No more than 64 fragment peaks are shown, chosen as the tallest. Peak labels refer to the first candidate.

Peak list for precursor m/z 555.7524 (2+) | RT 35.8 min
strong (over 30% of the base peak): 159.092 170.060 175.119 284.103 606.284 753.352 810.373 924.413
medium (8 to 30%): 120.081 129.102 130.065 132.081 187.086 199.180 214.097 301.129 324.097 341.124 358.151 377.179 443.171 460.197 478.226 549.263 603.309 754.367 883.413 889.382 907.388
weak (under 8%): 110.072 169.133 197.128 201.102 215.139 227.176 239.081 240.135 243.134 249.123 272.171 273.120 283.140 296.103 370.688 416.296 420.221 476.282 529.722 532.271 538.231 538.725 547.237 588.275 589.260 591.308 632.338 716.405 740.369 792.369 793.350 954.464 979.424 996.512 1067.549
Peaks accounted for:
- 120.081: immonium F
- 159.092: immonium W
- 175.119: y1
- 273.120: y2-NH3
- 284.103: b2-NH3
- 301.129: b2
- 341.124: b3-NH3
- 358.151: b3
- 377.179: y3
- 478.226: y4
- 547.237: precursor-NH3²⁺
- 549.263: y5
- 588.275: y6-H2O
- 589.260: y6-NH3
- 606.284: y6
- 753.352: y7
- 792.369: y8-H2O
- 793.350: y8-NH3
- 810.373: y8
- 907.388: y9-NH3
- 924.413: y9
Matches:
  WNGFGATSDR, probability 99%
PTMs: none; Formula: C48H67N15O16; Share of listed intensity explained: 61%; From protein: WD repeat-containing protein 55 (WDR55, Q9H6Y2); Residues: 239-248; Organism: Homo sapiens; Observed mass: 1109.490 Da

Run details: Organism of origin: Homo sapiens. Fragmented by HCD.